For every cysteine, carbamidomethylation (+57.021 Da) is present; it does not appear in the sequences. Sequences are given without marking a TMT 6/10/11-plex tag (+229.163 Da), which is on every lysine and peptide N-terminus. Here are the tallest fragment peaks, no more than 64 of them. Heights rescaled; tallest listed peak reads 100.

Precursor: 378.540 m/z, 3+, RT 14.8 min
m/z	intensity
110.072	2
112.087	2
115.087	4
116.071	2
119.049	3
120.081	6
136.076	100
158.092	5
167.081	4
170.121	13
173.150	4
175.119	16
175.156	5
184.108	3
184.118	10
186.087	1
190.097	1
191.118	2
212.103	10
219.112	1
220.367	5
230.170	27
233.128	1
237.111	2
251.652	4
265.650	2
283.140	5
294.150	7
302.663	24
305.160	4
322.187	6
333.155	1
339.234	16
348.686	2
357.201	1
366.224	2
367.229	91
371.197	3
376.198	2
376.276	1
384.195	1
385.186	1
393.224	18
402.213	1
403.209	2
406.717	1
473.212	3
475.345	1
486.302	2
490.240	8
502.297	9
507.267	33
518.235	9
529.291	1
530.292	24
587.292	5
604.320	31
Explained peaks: {"y1": 175.119, "y2": 322.187, "y3": 393.224, "y4": 507.267, "y5": 604.320, "y5^2+": 302.663, "y6^2+": 384.195, "b1": 367.229, "b1^2+": 184.118, "b2": 530.292, "b2^2+": 265.650, "b4^2+": 371.197, "b5^2+": 406.717, "y1-NH3": 158.092, "y2-NH3": 305.160, "y3-NH3": 376.198, "y4-NH3": 490.240, "y5-NH3": 587.292, "y5-NH3^2+": 294.150, "a1": 339.234, "a2": 502.297, "int(PN-CO)": 184.108, "int(NA)": 186.087, "int(AF-CO)": 191.118, "int(PN)": 212.103, "int(AF)": 219.112, "int(PNA)": 283.140, "int(NAF)": 333.155, "imm(H)": 110.072, "imm(R-NH3)": 112.087, "imm(F)": 120.081, "imm(Y)": 136.076, "cleaved tag": 230.170}
Leading candidate: HYPNAFR (confident)
Formula: C50[13C]4H77N14[15N]O12
Matched intensity: 86%
Cleavages seen: 6 of 6
From protein: Cysteine hydrolase (DQK91_21775, A0A6P1Z9Q9)
Position in protein: 90-96

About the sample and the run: This sample is of Oceanidesulfovibrio marinus origin. The sample: run type: fraction series; strain: CS1; material: cells. The protein sample was treated with trypsin for digestion. Data were collected with HCD fragmentation on Q Exactive Plus.